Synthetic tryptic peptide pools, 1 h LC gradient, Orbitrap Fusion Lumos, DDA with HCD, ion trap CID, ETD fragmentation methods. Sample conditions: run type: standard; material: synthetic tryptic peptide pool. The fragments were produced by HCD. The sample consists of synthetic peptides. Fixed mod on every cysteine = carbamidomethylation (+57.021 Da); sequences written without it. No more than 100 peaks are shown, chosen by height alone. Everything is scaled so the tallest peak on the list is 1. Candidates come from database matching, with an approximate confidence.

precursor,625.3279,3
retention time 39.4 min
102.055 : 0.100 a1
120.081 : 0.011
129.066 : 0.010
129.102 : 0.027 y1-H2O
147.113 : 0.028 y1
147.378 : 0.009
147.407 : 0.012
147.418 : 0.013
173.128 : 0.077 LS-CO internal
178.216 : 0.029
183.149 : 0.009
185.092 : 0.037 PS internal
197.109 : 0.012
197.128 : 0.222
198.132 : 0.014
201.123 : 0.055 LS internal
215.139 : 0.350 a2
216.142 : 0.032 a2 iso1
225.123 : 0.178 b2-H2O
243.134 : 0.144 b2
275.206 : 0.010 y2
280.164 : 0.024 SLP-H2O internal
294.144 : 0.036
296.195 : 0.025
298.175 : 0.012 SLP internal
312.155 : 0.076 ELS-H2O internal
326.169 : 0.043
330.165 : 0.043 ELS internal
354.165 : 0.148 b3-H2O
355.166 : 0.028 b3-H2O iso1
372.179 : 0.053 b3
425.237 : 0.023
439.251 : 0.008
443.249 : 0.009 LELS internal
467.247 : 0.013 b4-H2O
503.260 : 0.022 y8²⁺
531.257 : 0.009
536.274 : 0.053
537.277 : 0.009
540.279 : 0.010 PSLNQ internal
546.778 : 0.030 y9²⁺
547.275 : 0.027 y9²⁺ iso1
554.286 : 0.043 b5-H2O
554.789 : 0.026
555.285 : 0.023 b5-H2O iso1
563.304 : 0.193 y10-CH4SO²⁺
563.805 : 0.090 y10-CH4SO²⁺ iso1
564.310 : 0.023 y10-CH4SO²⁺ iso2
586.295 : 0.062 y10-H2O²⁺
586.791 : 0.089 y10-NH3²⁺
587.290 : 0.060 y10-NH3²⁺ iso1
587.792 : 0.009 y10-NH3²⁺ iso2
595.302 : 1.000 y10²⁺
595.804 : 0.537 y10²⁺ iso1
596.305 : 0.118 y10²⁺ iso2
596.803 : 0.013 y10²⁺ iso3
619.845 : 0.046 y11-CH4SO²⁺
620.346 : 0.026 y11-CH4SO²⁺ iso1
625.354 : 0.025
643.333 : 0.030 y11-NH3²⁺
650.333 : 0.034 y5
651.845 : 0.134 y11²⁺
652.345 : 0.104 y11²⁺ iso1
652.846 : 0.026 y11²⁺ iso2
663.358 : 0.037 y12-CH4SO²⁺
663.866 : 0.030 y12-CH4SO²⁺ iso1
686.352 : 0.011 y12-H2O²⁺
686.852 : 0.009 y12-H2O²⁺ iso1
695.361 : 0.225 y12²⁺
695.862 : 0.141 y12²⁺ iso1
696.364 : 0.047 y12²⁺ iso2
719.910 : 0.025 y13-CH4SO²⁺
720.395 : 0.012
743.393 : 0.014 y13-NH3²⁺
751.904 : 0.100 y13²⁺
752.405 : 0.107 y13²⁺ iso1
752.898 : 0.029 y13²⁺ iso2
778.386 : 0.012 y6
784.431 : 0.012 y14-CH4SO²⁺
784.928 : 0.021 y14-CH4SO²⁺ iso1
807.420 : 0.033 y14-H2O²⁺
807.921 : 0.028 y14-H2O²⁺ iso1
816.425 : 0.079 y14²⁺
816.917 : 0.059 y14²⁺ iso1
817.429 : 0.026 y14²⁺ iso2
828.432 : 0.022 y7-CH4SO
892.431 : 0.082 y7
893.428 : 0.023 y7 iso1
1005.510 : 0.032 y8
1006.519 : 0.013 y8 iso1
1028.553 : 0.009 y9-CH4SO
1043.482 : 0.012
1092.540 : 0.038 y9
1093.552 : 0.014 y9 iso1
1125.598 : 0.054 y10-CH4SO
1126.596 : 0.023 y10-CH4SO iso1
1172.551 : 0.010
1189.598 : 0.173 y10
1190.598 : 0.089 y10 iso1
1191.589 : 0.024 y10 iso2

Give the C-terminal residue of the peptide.
K (lysine).

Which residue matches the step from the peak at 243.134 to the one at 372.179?
A gap of 129.045 fits glutamate (E), residue mass 129.043.

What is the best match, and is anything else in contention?
  ELELSLPSLNQNM[+15.9949]NKK | 0.99

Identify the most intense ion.
The annotation at m/z 595.302 is y10²⁺, which stands for the last 10 residues (PSLNQNMNKK), charge 2+.